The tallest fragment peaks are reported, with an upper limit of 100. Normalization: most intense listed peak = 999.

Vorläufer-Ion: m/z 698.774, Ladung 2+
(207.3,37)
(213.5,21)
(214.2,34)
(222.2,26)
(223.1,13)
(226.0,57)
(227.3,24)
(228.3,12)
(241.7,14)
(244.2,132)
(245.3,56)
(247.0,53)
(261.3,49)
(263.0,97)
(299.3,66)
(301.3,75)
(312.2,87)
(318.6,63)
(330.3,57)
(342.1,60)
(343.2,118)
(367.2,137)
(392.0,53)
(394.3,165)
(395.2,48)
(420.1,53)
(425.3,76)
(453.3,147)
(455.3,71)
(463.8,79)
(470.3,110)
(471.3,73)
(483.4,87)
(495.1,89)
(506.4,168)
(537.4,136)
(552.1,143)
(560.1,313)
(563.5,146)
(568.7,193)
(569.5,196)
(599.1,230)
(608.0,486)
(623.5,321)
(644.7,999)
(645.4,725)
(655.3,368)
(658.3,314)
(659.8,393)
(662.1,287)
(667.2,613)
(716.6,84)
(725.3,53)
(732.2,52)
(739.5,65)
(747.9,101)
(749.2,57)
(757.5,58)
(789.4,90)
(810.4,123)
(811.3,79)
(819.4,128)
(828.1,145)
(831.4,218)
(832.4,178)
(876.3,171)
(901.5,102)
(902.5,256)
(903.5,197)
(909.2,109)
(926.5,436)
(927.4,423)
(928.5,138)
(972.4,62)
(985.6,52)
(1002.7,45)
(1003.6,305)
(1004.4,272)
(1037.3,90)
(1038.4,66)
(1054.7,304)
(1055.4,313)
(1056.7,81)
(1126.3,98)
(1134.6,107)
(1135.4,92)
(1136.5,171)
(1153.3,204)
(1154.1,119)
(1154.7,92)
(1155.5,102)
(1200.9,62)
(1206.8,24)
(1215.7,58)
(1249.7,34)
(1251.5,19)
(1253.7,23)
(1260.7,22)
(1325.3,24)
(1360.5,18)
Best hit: M[Oxidation]DMTADFSN[Deamidated]YGK, medium
Measured neutral mass: 1395.533 Da
Fragment annotation: 263.0 = b2, 367.2 = y3, 394.3 = b3, 395.2 = b3 isotope, 495.1 = b4, 569.5 = y5, 716.6 = y6, 810.4 = b7-H2O, 811.3 = b7-H2O isotope, 831.4 = y7, 902.5 = y8, 985.6 = y9-H2O, 1003.6 = y9, 1134.6 = y10, 1135.4 = y10 isotope, 1249.7 = y11

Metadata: Source organism: Bacillus subtilis subsp. subtilis str. 168. Experimental condition: strain: 168; material: cells; medium: LB; extract: anti-FLAG affinity pull-down, in-gel tryptic digest. Protease for the digest: trypsin. Source instrument: Q Exactive Plus. Expect fragment mass errors of up to 0.5 m/z.